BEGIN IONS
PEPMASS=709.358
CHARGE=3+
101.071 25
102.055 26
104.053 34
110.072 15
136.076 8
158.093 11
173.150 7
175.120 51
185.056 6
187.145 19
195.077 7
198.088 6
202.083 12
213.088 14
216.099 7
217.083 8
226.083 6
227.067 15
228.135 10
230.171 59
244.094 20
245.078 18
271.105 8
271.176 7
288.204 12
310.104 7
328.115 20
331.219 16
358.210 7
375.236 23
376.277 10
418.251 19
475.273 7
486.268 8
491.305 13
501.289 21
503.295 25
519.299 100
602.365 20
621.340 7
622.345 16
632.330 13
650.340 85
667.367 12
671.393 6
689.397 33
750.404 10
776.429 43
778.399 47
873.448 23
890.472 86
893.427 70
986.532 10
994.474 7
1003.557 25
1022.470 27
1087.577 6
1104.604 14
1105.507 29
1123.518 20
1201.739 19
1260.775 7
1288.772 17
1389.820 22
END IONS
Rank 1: [TMT6plex]-TSTMQDETLNSSVQSIR - 99%
Modified residues: a TMT 6/10/11-plex tag on the N-terminus
Elemental formula: C83[13C]4H149N24[15N]O34S
Monoisotopic mass: 2125.0524 Da
Protein's organism: Homo sapiens
Neutral mass: 2125.052 Da
Stretches of unproven order: none
Peak annotations: 519.30 [b3], 890.47 [y8], 650.34 [b4], 893.43 [b6], 230.17 [tag ion], 175.12 [y1], 778.40 [b5], 776.43 [y7], 104.05 [imm(M)], 689.40 [y6], 1105.51 [b8-18], 1022.47 [b7], 102.06 [imm(E)], 503.30 [y4], 1003.56 [y9], 101.07 [imm(Q)], 873.45 [y8-17], 375.24 [y3], 501.29 [b3-18], 1123.52 [b8], 244.09 [internal-QD], 602.37 [y5], 418.25 [b2], 245.08 [internal-DE], 622.35 [a4], 331.22 [b1], 227.07 [internal-DE-18], 1104.60 [y10], 632.33 [b4-18], 491.31 [a3], 202.08 [internal-NS], 288.20 [y2], 158.09 [y1-17], 228.14 [internal-LN], 986.53 [y9-17], 750.40 [a5], 217.08 [internal-DE-28], 486.27 [y4-17], 358.21 [y3-17], 271.18 [y2-17], 994.47 [a7], 216.10 [internal-QS], 1087.58 [y10-17], 198.09 [internal-QS-18]

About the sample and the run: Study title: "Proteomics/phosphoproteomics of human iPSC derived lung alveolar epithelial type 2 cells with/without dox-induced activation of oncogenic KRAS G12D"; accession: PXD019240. The sample originates from Homo sapiens. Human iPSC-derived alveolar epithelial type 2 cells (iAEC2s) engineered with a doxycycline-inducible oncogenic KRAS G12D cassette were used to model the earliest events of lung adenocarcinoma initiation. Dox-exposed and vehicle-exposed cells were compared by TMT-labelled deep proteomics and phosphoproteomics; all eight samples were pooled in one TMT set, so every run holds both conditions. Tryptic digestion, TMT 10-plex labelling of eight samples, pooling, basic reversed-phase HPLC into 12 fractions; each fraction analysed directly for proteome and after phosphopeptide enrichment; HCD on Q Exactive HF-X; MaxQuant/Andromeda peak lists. Sample details: strain: iPSC line with NKX2-1 GFP and SFTPC tdTomato reporters; material: iPSC-derived alveolar epithelial type 2 cells; genotype: doxycycline-inducible KRAS G12D in AAVS1; extract: whole proteome; tmt mix: doxycycline vs vehicle. Proteins were cut into peptides with trypsin. Data were collected on Q Exactive HF-X. Processing: isotope clusters collapsed and converted to charge 1; other peaks left as measured.